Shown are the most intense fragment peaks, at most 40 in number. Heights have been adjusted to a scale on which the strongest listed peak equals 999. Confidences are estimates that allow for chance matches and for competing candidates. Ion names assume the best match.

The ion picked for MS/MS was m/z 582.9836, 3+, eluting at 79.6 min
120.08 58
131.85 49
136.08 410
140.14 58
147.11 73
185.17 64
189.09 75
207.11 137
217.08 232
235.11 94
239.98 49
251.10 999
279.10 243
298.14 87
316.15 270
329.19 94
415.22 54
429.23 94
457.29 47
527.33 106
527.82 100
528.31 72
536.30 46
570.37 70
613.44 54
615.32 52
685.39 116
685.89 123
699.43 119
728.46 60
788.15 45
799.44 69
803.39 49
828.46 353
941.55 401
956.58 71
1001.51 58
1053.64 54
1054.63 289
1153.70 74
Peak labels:
mz,ion
136.08,immonium Y
189.09,SE-CO internal
217.08,SE internal
251.10,a(2)
279.10,b(2)
298.14,VSE-H2O internal
316.15,VSE internal
329.19,y(3)
415.22,VSEV internal
429.23,SEVI internal
457.29,y(4)
527.82,y(9)++
570.37,y(5)
685.39,y(12)++
685.89,y(12)++ iso1
699.43,y(6)
828.46,y(7)
941.55,y(8)
1054.63,y(9)
1153.70,y(10)
Potential peptides:
#1 DYVSEVIIEELKGPR, probability 0.99
Modifications: none
Intensity explained: 76%
Protein's organism: Saccharomyces cerevisiae
Neutral mass: 1745.929 Da

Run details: Sample origin: Saccharomyces cerevisiae. The proteins had been digested by trypsin. Which fragmentation method? HCD.